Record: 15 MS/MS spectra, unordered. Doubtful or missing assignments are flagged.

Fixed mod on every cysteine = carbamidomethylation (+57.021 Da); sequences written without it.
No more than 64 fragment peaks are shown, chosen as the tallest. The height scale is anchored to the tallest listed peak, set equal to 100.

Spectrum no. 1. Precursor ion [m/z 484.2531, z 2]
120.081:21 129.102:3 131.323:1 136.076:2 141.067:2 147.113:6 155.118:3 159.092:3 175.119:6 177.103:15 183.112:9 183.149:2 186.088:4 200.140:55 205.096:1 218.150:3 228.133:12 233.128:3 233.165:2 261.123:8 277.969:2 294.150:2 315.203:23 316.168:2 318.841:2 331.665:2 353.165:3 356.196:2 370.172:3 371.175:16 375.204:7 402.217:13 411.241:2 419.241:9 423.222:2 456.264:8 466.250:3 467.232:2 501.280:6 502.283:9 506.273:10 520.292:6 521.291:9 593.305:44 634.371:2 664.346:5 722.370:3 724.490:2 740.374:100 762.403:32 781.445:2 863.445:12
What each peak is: {"immonium F": 120.08, "y1": 175.12, "a2": 200.14, "b2": 228.13, "b3": 375.20, "y3-NH3": 402.22, "y3": 419.24, "y4": 506.27, "y5": 593.31, "y6-H2O": 722.37, "y6": 740.37}
Assignment: NLFSSPFR 80%
Observed mass: 966.492 Da

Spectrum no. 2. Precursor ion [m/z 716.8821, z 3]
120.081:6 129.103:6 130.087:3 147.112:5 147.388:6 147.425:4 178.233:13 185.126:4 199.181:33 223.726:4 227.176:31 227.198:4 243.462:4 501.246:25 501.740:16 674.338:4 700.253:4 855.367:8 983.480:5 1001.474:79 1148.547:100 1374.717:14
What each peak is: nothing assigned
Assignment: no reliable match
Observed mass: 2147.624 Da

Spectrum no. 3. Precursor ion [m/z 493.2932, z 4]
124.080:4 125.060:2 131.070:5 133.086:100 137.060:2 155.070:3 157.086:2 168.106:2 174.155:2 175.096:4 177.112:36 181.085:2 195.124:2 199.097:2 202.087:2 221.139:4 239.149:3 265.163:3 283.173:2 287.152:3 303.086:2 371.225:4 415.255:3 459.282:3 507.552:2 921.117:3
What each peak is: nothing assigned
Assignment: unknown
Observed mass: 1969.144 Da

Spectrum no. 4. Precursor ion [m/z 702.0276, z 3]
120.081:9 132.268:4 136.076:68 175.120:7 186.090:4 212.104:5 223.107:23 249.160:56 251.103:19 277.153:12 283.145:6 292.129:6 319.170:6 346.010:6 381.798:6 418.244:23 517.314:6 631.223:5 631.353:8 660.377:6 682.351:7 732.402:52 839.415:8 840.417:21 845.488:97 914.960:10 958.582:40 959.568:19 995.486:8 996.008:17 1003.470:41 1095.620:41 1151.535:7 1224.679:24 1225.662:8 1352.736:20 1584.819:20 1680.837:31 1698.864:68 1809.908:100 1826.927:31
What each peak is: nothing assigned
Assignment: none found
Observed mass: 2103.061 Da

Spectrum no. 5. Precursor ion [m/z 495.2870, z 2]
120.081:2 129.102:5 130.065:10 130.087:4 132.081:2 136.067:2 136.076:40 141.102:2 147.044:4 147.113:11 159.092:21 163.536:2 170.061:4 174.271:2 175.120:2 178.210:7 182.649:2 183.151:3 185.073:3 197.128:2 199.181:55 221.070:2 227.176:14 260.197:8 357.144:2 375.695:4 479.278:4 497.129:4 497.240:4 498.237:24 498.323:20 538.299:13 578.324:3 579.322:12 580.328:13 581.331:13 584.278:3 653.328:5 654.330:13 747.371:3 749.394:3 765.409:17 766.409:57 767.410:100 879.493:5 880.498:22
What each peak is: nothing assigned
Assignment: no confident match
Observed mass: 988.559 Da

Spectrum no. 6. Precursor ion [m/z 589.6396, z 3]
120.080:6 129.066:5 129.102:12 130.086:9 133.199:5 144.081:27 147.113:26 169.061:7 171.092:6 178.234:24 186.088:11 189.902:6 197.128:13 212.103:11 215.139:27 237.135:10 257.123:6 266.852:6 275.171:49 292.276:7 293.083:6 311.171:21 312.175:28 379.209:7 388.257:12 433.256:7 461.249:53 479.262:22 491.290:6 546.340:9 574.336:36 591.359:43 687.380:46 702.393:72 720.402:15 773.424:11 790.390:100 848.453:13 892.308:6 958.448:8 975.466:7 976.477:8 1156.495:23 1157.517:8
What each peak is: nothing assigned
Assignment: unidentified
Observed mass: 1765.897 Da

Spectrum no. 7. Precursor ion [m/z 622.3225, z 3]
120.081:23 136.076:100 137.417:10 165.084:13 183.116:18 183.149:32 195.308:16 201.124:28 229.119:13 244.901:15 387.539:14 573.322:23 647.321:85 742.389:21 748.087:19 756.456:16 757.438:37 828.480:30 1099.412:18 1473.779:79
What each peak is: {"immonium F": 120.08, "immonium Y": 136.08, "a2": 201.12, "b2": 229.12, "y5": 647.32, "y6-H2O": 742.39, "y12": 1473.78}
Assignment: EVYPLVEQFLPCDKK 60%
Observed mass: 1863.946 Da

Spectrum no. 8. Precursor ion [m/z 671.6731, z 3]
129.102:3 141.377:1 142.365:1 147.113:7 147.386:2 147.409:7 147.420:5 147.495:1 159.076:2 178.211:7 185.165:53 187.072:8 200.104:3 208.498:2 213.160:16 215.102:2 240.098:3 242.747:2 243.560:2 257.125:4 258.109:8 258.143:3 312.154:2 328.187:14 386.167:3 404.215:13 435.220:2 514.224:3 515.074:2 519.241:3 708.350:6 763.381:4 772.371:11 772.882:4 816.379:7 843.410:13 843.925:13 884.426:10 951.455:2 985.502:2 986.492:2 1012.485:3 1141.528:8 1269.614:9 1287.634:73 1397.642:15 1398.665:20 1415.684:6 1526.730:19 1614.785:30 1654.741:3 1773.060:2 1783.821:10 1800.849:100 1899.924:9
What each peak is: nothing assigned
Assignment: not identified
Observed mass: 2011.997 Da

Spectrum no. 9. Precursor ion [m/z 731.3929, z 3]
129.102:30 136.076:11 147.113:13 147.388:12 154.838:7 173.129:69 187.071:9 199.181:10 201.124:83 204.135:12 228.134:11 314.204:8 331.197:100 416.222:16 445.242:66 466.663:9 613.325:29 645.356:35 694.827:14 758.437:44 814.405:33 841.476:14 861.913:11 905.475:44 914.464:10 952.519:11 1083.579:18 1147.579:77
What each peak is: nothing assigned
Assignment: unknown
Observed mass: 2191.157 Da

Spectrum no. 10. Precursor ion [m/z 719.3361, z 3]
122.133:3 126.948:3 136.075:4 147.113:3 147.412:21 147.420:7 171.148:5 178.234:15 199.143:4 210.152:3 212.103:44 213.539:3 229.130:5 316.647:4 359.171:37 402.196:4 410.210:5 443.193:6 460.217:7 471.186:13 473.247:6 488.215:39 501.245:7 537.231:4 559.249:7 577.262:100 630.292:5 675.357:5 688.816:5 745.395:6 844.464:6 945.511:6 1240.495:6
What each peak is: nothing assigned
Assignment: no peptide assigned
Observed mass: 2154.986 Da

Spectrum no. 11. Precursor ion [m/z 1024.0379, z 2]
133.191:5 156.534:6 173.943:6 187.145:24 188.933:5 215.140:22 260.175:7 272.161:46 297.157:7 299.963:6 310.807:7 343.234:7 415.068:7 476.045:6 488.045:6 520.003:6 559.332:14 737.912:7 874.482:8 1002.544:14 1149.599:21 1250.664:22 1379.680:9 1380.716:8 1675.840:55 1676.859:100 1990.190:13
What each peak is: nothing assigned
Assignment: no confident match
Observed mass: 2046.061 Da

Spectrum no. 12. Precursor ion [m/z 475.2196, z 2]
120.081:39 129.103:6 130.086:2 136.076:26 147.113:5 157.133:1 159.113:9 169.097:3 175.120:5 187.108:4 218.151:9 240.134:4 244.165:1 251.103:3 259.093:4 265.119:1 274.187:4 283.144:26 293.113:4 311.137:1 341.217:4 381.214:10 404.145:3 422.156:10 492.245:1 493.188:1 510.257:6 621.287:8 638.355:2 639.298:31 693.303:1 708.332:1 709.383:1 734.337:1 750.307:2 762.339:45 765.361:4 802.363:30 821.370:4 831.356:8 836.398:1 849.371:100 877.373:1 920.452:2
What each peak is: {"immonium F": 120.08, "y1-H2O": 129.10, "y1-NH3": 130.09, "immonium Y": 136.08, "y1": 147.11, "y2": 218.15, "int EE": 259.09, "int YE-CO": 265.12, "a2": 283.14, "int YE": 293.11, "b2": 311.14, "y3": 381.21, "int YEE-H2O": 404.15, "int YEE": 422.16, "y4-H2O": 492.25, "y4": 510.26, "y5-H2O": 621.29, "y5": 639.30, "y6": 802.36}
Assignment: FYEEYAK 98%
PTMs: none; Bonds covered: 6 of 6; Observed mass: 948.425 Da; Stretches of unproven order: none

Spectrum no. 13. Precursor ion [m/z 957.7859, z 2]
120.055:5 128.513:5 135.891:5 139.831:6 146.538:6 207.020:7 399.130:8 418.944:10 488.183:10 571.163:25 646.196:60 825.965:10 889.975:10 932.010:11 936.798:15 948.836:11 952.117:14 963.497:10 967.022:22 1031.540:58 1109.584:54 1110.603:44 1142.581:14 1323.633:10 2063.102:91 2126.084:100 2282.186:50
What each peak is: nothing assigned
Assignment: unidentified
Observed mass: 1913.557 Da

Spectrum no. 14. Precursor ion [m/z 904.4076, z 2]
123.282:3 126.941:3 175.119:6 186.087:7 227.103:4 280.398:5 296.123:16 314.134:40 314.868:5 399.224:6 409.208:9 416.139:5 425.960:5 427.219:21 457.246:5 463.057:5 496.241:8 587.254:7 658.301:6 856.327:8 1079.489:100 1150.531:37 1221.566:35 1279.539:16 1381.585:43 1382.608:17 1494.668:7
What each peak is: nothing assigned
Assignment: none found
Observed mass: 1806.801 Da

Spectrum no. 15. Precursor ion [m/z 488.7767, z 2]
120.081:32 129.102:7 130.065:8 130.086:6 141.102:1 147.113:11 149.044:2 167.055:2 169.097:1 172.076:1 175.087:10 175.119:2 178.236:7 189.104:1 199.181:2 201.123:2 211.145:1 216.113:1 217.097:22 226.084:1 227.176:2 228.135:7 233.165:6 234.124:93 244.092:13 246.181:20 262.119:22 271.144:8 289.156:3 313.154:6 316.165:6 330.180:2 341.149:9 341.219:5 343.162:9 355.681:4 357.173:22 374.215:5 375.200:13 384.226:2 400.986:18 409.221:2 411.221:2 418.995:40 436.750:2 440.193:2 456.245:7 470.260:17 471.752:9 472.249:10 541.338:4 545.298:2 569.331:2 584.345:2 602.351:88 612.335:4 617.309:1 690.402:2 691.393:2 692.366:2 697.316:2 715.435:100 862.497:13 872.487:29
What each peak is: {"immonium F": 120.08, "y1-H2O": 129.10, "y1-NH3": 130.09, "y1": 147.11, "int LL-CO": 199.18, "int NE-H2O": 226.08, "int LL": 227.18, "int LN": 228.14, "a2": 234.12, "int NE": 244.09, "y2": 246.18, "b2": 262.12, "int LLN": 341.22, "int NEV": 343.16, "b3": 375.20, "int LNEV": 456.25, "int LLNE": 470.26, "y5-H2O": 584.35, "y5": 602.35, "y6": 715.44, "y7": 862.50}
Assignment: NFLLNEVK 70%
Observed mass: 975.539 Da

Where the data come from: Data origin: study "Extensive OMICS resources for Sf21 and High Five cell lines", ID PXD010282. Species in the dataset: Spodoptera frugiperda and Trichoplusia ni. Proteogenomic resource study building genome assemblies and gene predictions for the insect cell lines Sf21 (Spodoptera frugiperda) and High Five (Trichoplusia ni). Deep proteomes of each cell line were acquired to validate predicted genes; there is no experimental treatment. The protein sample was treated with trypsin for digestion. Fragment m/z values are singly charged equivalents where a charge could be assigned, and as recorded otherwise.